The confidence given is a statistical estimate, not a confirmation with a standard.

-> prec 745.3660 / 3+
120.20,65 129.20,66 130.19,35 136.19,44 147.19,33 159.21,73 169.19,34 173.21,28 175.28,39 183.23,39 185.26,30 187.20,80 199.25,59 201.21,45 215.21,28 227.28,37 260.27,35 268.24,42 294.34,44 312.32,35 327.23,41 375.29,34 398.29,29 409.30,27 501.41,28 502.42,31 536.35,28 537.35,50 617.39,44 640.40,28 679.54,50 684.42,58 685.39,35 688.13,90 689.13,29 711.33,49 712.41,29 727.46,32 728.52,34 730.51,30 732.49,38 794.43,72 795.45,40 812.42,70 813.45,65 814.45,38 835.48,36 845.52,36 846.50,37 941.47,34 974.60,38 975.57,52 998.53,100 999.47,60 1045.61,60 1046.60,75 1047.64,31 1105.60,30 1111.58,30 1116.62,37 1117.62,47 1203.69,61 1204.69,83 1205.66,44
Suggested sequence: [Carbamidomethyl]-THTQDATPLTLGQEFGAYAR [favoured, 80%]; alternatively TH[Carbamidomethyl]TQDATPLTLGQEFGAYAR [outside chance, 5%]; alternatively other [outside chance, 15%]
These differ only in where the modification sits.
Organism: Exaiptasia diaphana
Measured neutral mass: 2233.076 Da
Fragment ions, taking the likeliest candidate:
y(1): 175.28
y(3): 409.30
y(5): 537.35
y(6): 684.42
y(7): 813.45
y(8): 941.47
y(9): 998.53
y(10): 1111.58
b(1): 159.21
b(3)++: 199.25
b(5): 640.40
b(6): 711.33
b(7): 812.42
b(7)-H2O: 794.43
a(2): 268.24
imm F: 120.20
imm Y: 136.19
b(6) isotope: 712.41
b(7)-H2O isotope: 795.45
y(7) isotope: 814.45
y(9) isotope: 999.47

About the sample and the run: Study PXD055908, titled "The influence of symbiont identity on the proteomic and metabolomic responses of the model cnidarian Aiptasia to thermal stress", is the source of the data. The material is from Exaiptasia diaphana. Sample conditions: material: host tissue fraction (symbionts removed). Proteins were proteolysed with trypsin. How were the spectra acquired? On Orbitrap Fusion Lumos, using HCD. The fragment scans are low resolution (about ±0.5 m/z).